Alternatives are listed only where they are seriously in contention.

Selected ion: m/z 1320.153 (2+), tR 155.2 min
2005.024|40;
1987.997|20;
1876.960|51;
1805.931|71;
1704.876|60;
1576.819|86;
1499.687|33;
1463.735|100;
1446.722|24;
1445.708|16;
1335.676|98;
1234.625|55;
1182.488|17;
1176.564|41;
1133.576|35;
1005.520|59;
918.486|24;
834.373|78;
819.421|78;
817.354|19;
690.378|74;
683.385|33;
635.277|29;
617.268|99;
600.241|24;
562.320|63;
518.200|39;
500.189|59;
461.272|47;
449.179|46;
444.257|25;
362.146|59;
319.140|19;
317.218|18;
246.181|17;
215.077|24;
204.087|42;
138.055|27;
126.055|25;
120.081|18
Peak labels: 120.081 imm. F; 215.077 b2; 246.181 y2; 317.218 y3; 362.146 b3; 449.179 b4; 461.272 y5; 518.200 b5-H2O; 562.320 y6; 617.268 b6-H2O; 635.277 b6; 690.378 y8; 817.354 b8-NH3; 819.421 y9; 834.373 b8; 918.486 y10; 1005.520 y11; 1133.576 y12; 1176.564 b11; 1234.625 y13; 1335.676 y14; 1463.735 y15; 1576.819 y16; 1704.876 y17; 1805.931 y18; 1876.960 y19; 1987.997 y20-NH3; 2005.024 y20
Interpretation: [+43.0058]-NGFSSVQATQLQTTQSVEGATGSAVK (99%)
Mods: carbamylation on the N-terminus
Share of listed intensity explained: 81%
Bond coverage: 20 of 25
Protein: Ubiquitin-associated protein 2-like (UBAP2L, Q14157)
Organism: Homo sapiens
Order not shown by the fragments: N1-G2, S5-V6, G19-A20, G22-S23, V25-K26

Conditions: Sampled organism(s): Homo sapiens. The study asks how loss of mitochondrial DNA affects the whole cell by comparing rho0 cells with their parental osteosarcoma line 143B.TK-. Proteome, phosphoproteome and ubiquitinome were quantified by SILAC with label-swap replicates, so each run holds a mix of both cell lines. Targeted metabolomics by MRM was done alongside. Recorded for this sample: material: cells; strain: 143B.TK- and its rho0 derivative (mixed); method: SILAC labelling, Q Exactive; silac mix: rho0 cells versus parental 143B.TK- cells. Proteolysis: trypsin. Peptide fragmentation: HCD.